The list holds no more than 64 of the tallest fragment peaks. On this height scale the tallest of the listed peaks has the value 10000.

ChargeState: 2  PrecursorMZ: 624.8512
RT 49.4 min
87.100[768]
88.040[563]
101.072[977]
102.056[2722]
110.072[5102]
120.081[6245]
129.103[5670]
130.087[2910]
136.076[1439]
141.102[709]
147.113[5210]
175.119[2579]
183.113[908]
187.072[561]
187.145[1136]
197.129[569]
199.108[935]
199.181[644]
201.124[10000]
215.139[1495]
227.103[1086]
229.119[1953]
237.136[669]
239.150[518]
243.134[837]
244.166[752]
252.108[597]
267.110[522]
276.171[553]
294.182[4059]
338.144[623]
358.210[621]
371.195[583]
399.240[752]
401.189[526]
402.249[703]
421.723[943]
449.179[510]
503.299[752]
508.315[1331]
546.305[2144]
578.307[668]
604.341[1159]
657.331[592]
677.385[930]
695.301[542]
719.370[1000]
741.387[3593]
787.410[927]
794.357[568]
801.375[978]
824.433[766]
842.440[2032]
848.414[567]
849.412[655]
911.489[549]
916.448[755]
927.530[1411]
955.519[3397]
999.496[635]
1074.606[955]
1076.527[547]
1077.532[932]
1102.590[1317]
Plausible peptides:
1) VREQIDTLFK	90%
Modifications: none; Molecular formula: C56H93N15O17; Precursor error: +0.4 ppm; Intensity explained: 46%; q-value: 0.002; Source protein: CCAAT/enhancer-binding protein zeta (CEBPZ, Q03701); Position in protein: 504-513; Residues the ladder does not order: V1-D6
Fragment ions: 88.040 immonium D; 101.072 immonium Q; 102.056 immonium E; 120.081 immonium F; 129.103 y1-H2O+; 130.087 y1-NH3+; 147.113 y1+; 239.150 b2-NH3+; 276.171 y2-H2O+; 294.182 y2+; 371.195 b6++; 421.723 b7++; 508.315 y4+; 741.387 b6+; 824.433 b7-H2O+; 842.440 b7+; 927.530 a8+; 955.519 b8+; 1102.590 b9+

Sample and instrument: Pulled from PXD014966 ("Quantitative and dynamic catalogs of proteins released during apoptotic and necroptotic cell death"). Source organism: Homo sapiens. Recorded for this sample: treatment: vehicle (DMSO); time: 7 h; method: label-free. The proteins underwent trypsin digestion. Fragmentation by HCD.